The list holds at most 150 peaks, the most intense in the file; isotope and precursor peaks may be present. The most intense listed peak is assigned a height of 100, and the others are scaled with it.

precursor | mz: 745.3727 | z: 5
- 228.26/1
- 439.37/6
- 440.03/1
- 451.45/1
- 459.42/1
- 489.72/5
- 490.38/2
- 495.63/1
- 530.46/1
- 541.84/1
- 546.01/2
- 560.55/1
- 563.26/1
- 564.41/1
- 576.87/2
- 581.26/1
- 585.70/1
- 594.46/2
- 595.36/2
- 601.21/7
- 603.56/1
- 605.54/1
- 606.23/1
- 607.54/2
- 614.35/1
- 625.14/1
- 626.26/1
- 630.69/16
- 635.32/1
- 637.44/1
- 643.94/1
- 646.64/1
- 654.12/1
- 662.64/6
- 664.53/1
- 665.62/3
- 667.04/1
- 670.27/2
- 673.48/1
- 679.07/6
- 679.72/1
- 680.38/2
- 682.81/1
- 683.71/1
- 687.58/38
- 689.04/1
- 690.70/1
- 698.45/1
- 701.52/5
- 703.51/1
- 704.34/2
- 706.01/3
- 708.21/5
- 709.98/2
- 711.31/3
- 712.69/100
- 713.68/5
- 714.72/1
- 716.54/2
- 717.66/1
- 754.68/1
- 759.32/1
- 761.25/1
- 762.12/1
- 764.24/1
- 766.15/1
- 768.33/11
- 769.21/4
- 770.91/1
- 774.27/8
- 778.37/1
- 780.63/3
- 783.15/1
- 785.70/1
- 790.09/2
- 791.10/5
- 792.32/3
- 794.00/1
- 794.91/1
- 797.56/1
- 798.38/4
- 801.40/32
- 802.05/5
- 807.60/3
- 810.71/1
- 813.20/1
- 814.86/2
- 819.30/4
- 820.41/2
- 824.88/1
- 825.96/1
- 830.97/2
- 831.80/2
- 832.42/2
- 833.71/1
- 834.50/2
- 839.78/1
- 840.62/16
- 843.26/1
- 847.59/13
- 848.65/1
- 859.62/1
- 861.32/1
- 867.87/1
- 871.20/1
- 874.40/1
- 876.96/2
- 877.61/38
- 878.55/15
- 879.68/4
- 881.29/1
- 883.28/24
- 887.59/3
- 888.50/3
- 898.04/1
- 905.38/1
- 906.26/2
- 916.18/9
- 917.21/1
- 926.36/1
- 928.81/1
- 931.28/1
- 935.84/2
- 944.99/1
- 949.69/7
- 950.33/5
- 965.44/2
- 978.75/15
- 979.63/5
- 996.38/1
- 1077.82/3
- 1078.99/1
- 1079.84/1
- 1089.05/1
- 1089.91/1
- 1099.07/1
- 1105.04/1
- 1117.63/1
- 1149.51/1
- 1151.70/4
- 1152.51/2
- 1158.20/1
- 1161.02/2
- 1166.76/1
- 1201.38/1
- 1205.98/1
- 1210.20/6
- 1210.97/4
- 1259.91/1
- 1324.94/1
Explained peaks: 439.37: y(7)++, 489.72: y(8)++, 768.33: b(22)-H2O+++ or b(22)-NH3+++, 801.40: b(23)-H2O+++ or b(23)-NH3+++, 847.59: a(8)+, 877.61: y(7)+, 878.55: y(7)+ isotope, 916.18: b(26)+++, 978.75: y(8)+ or y(17)-H2O++, 1210.20: b(23)++
Sequence: [Carbamidomethyl]-HSSLNAAHNTVTFAAGLHEC[Carbamidomethyl]GSVVQVTPDTLIYR
P(correct): 25%
Alternative assignments: HSSLNAAH[Carbamidomethyl]NTVTFAAGLHEC[Carbamidomethyl]GSVVQVTPDTLIYR - 5%; H[Carbamidomethyl]SSLNAAHNTVTFAAGLHEC[Carbamidomethyl]GSVVQVTPDTLIYR - 5%
Same sequence; the site is what is uncertain.

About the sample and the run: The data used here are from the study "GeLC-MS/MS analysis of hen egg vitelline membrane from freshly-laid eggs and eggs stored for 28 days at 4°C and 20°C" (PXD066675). Sample origin: Gallus gallus. The digest was prepared with trypsin. MS instrument: LTQ Orbitrap Velos. Fragment m/z values are accurate only to about 0.5.